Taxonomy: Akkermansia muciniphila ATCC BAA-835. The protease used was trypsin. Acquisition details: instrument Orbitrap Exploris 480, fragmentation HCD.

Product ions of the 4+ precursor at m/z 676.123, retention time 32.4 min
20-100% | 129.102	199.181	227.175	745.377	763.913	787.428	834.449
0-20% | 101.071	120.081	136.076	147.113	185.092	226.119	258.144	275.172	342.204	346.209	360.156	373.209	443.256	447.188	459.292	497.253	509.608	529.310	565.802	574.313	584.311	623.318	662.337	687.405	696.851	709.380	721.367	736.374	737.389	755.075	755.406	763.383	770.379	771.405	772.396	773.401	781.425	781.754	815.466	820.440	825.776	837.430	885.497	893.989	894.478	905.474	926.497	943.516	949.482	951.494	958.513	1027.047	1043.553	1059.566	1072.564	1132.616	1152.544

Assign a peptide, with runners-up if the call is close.
1) LLDPPLHEFLPQTKEQQLDLAQK	0.99

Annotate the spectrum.
101.071 -> imm(Q) | 120.081 -> imm(F) | 129.102 -> y1-H2O | 147.113 -> y1 | 199.181 -> a2 | 226.119 -> internal PQ | 227.175 -> b2 | 258.144 -> y2-NH3 | 275.172 -> y2 | 342.204 -> b3 | 346.209 -> y3 | 459.292 -> y4 | 509.608 -> y13+++ | 574.313 -> y5 | 687.405 -> y6 | 721.367 -> internal PPLHEF | 755.075 -> y19+++ | 755.406 -> y13-NH3++ | 763.913 -> y13++ | 787.428 -> y20+++ | 815.466 -> y7 | 825.776 -> y21+++ | 893.989 -> y15++ | 926.497 -> y8-NH3 | 943.516 -> y8 | 958.513 -> y16++ | 1027.047 -> y17++ | 1072.564 -> y9
Likely interfering peptide: YKVWPSFDEITTSTPEK (3+, m/z 676.67): 373.209 -> y3 | 662.337 -> y6 | 763.383 -> y7 | 1152.544 -> b9